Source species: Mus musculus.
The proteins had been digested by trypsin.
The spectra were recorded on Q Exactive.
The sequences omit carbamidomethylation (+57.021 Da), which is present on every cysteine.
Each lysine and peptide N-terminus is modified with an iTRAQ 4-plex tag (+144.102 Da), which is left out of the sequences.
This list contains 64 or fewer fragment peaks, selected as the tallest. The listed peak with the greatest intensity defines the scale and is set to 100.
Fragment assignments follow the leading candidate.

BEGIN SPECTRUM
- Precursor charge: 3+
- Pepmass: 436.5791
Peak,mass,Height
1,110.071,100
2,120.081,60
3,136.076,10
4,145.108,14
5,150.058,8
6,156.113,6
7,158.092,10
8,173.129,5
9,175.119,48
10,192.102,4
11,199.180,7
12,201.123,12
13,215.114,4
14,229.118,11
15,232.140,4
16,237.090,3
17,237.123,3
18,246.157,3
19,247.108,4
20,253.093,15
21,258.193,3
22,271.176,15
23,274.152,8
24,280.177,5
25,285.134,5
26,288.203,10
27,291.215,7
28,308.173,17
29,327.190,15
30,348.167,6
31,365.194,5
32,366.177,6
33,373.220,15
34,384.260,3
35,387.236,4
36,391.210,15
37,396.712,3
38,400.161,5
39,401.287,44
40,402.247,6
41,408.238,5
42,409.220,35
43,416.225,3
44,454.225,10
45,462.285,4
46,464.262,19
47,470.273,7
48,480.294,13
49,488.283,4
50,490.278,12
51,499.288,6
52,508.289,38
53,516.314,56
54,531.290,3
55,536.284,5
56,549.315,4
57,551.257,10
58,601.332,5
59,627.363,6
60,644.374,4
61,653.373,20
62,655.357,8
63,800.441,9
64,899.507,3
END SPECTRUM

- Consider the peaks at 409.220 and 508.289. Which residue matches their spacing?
  The step is 99.069; valine (V) has residue mass 99.068 and matches it.

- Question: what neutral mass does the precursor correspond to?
  It is 1306.715 Da, since (m/z − 1.00728) × 3 gives that value.

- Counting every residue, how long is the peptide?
  Length: 9 residues.

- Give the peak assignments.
  110.071: Imm-H, 120.081: Imm-F, 136.076: Imm-Y, 145.108: tag ion, 158.092: y1-NH3, 173.129: int. TV-CO, 175.119: y1, 201.123: int. TV, 229.118: int. DL, 253.093: int. HD, 271.176: y2-NH3, 280.177: a1, 285.134: int. FH, 288.203: y2, 308.173: b1, 327.190: y5²⁺, 366.177: int. HDL, 384.260: y3-NH3, 391.210: b2-H2O, 396.712: b5²⁺, 400.161: int. FHD, 401.287: y3, 409.220: b2, 454.225: b6²⁺, 480.294: a3, 490.278: b3-H2O, 499.288: y4-NH3, 508.289: b3, 516.314: y4, 627.363: a4, 653.373: y5, 655.357: b4, 800.441: y6, 899.507: y7

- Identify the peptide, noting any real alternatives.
  YTVFHDLIR
ID confidence: 0.99
Next best: -

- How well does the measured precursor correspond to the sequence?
  Calculated m/z 436.5791 implies an error of -0.1 ppm.

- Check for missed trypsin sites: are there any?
  There are none.